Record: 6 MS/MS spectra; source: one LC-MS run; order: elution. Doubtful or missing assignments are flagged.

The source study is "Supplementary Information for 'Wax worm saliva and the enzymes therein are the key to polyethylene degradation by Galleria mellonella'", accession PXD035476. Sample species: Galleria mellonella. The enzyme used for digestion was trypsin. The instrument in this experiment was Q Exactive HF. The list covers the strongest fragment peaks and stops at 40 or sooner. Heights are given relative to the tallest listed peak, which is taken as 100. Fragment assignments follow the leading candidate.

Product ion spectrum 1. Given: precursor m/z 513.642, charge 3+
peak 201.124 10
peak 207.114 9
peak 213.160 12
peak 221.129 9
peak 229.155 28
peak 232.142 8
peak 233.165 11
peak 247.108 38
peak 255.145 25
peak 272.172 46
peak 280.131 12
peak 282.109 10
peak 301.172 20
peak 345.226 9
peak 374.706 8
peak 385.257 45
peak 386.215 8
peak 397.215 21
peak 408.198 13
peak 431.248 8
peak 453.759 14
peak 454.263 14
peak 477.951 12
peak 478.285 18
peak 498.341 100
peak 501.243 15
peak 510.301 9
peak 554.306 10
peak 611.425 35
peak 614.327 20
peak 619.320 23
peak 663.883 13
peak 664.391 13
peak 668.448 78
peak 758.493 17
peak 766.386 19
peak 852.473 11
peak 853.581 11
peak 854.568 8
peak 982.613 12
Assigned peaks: 232.14: y2 +GR, 345.23: y3 +I, 668.45: y6 +PII, 982.61: y8 +EK[Carbamidomethyl], 663.88: y11²⁺ +TGW, 213.16: b2 +LV
Leading candidate: LVTGWEK[Carbamidomethyl]PIIIGR [35%]

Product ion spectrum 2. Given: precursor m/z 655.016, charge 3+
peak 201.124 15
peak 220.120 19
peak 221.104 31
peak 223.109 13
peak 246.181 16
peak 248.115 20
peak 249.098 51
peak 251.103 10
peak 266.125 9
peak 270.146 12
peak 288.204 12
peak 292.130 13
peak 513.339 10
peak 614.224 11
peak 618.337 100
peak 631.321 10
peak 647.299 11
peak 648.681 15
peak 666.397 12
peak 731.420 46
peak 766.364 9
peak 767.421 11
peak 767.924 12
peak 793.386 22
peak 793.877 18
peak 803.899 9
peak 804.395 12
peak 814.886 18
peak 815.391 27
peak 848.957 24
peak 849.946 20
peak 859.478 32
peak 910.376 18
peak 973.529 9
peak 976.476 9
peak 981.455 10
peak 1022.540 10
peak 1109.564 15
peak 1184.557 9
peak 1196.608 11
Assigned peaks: 246.18: y2 +VK, 513.34: y5 +PGL, 666.40: y12²⁺, 767.42: y14²⁺ +SD, 848.96: y15²⁺ +Y, 266.13: b2 +QH, 248.12: b2-H2O, 249.10: b2-NH3, 614.22: b5-NH3, 793.39: b14-H2O²⁺, 793.88: b14-NH3²⁺, 648.68: precursor-H2O³⁺, 767.92: y14²⁺ M+1
Leading candidate: QHYSDLASRPFFPGLVK selected as M+1 [90%]
Elemental formula: C92H136N24O24 | Explained intensity: 31% | Residues whose order the peaks leave open: Q1-H2, S4-D5, L6-F12, P13-L15, V16-K17

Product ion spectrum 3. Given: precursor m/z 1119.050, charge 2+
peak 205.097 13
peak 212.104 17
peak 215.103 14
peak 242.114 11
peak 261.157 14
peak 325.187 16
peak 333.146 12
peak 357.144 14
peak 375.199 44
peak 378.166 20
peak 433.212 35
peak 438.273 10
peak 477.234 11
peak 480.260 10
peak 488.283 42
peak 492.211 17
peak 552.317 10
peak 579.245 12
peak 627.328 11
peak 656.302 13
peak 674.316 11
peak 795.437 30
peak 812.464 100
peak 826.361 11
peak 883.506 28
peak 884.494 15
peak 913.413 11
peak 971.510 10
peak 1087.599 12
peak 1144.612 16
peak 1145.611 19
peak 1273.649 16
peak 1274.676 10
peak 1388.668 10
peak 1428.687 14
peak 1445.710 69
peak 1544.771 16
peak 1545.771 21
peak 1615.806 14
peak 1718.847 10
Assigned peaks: 261.16: y2 +NK, 375.20: y3 +N, 488.28: y4 +L, 812.46: y7 +PNI, 883.51: y8 +A, 1087.60: y10 +GF, 1144.61: y11 +G, 1273.65: y12 +E, 1388.67: y13 +D, 1445.71: y14 +G, 1544.77: y15 +V, 1615.81: y16 +A, 205.10: b2 +FG, 433.21: b4 +LD, 795.44: y7-NH3, 1428.69: y14-NH3, 674.32: b7-H2O, 212.10: int PN, 325.19: int PNI, 438.27: int PNIL, 552.32: int PNILN, 1145.61: y11 M+1, 1545.77: y15 M+1
Leading candidate: FGLDSTAVGDEGGFAPNILNNK selected as M+1 [99%]
Elemental formula: C98H150N26O34 | Explained intensity: 73% | Residues whose order the peaks leave open: F1-G2, L3-D4, S5-T6, G13-F14, P16-I18, N21-K22

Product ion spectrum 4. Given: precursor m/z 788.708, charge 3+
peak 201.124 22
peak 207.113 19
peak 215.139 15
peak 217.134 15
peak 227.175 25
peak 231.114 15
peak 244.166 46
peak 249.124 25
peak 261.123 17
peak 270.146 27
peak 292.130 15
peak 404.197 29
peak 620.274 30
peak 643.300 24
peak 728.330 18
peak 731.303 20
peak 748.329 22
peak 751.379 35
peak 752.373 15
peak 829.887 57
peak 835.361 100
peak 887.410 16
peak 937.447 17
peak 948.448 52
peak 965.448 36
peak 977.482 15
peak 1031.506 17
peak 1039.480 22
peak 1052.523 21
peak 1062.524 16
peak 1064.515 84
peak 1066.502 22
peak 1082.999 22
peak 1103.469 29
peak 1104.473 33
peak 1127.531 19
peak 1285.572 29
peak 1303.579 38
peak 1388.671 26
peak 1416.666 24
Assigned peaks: 244.17: y2 +PK, 404.20: y3 +C[Carbamidomethyl], 620.27: y5 +SE, 748.33: y6 +Q, 835.36: y7 +S, 948.45: y8 +I, 829.89: y14²⁺, 887.41: y15²⁺ +D, 965.45: y17²⁺ +GV, 201.12: b2 +LS, 1103.47: b10, 1303.58: b12 +LS, 1416.67: b13 +I, 731.30: y6-NH3, 270.15: b3-H2O, 1285.57: b12-H2O, 1388.67: a13, 227.18: int II, 261.12: int PY, 292.13: int SFG, 1104.47: b10 M+1
Leading candidate: LSSFGVDPYDLSIISQSEC[Carbamidomethyl]PK with a sodium ion in place of a proton (+21.982 Da) (unlocalised) [90%]

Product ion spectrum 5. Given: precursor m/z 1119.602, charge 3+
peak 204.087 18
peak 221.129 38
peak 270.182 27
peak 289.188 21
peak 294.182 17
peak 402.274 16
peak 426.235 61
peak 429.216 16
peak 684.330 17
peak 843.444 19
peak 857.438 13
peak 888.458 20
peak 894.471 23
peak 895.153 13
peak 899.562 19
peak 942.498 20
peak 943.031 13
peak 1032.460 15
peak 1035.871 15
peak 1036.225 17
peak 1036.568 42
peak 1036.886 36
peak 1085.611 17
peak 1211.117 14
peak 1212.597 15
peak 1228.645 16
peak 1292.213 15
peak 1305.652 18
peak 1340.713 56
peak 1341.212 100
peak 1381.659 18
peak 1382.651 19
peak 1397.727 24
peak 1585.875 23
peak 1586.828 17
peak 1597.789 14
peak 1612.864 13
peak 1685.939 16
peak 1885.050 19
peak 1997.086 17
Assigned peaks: 289.19: y3 +AAK, 402.27: y4 +I, 899.56: y9, 1085.61: y11 +AD, 942.50: y19²⁺, 1997.09: y20 +I, 1340.71: y26²⁺, 1397.73: y27²⁺ +N, 429.22: b4-H2O, 221.13: a2, 426.24: int PTIN, 1341.21: y26²⁺ M+1
Leading candidate: TFPTINPQDETIIAQVAEGDKADVDLAVIAAK selected as M+3 [90%]
Elemental formula: C148H241N37O51 | Explained intensity: 44% | Residues whose order the peaks leave open: T1-I5, P7-I12, A14-K21, A22-D23, V24-V28, A30-K32

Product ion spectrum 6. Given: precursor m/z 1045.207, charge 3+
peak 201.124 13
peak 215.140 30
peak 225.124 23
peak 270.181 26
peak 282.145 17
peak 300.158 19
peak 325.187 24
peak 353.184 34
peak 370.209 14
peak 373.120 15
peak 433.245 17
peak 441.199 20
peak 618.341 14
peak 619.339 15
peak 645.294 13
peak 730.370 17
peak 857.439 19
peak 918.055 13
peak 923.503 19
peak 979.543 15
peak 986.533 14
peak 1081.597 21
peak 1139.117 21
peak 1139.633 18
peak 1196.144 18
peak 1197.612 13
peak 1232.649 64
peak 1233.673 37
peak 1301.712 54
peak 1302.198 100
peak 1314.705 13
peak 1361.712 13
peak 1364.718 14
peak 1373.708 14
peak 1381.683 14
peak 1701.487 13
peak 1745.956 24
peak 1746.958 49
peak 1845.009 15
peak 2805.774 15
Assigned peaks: 433.25: y4, 1232.65: y11, 1745.96: y17, 1845.01: y18 +V, 979.54: y19²⁺ +L, 1081.60: y21²⁺ +GF, 1139.12: y22²⁺ +D, 1301.71: y25²⁺ +PDI, 1381.68: y26²⁺ +C[Carbamidomethyl], 300.16: b3 +ELG, 225.12: b2-H2O, 282.15: b3-H2O, 353.18: b4-H2O, 215.14: a2, 201.12: int SL, 270.18: int LVG, 373.12: int C[Carbamidomethyl]PD, 441.20: int PDID, 645.29: int PDIDGF, 1746.96: y17 M+1
Leading candidate: ELGAC[Carbamidomethyl]PDIDGFLVGGASLKPEFVDIVNATK selected as M+1 [90%]
Elemental formula: C140H222N34O45S | Explained intensity: 55% | Residues whose order the peaks leave open: E1-G3, P6-I8, G10-F11, G14-K19, P20-V26, N27-K30